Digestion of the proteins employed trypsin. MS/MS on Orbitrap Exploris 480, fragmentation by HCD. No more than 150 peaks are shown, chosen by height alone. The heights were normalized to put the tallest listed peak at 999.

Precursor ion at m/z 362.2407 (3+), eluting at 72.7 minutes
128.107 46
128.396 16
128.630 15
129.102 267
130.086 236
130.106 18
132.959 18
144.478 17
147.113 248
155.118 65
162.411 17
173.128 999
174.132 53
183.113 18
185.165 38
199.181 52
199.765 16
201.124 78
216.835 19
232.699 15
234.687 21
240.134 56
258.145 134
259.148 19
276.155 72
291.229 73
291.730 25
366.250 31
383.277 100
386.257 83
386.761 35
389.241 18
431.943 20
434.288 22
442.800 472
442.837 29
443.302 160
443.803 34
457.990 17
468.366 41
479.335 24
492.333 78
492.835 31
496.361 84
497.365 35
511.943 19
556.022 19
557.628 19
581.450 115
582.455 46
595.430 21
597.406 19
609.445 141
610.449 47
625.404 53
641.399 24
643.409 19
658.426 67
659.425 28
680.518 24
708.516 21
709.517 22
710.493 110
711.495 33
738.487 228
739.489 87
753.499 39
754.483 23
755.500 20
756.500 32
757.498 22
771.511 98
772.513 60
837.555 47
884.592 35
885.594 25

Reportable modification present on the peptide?
No reportable modification.

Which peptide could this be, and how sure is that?
TVLLRLIEK, probability 0.99

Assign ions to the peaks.
129.10 = y1-H2O | 130.09 = y1-NH3 | 130.11 = y1-H2O M+1 | 147.11 = y1 | 173.13 = a2 | 174.13 = a2 M+1 | 183.11 = b2-H2O | 201.12 = b2 | 258.15 = y2-H2O | 259.15 = y2-H2O M+1 | 276.16 = y2 | 383.28 = LLR internal | 386.26 = y6 2+ | 386.76 = y6 2+ M+1 | 389.24 = y3 | 434.29 = y7-NH3 2+ | 442.80 = y7 2+ | 443.30 = y7 2+ M+1 | 443.80 = y7 2+ M+2 | 492.33 = y8 2+ | 492.84 = y8 2+ M+1 | 496.36 = LLRL internal | 497.37 = LLRL internal M+1 | 641.40 = y5-NH3 | 658.43 = y5 | 659.43 = y5 M+1 | 753.50 = y6-H2O | 754.48 = y6-NH3 | 771.51 = y6 | 772.51 = y6 M+1 | 884.59 = y7 | 885.59 = y7 M+1

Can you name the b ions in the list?
b2.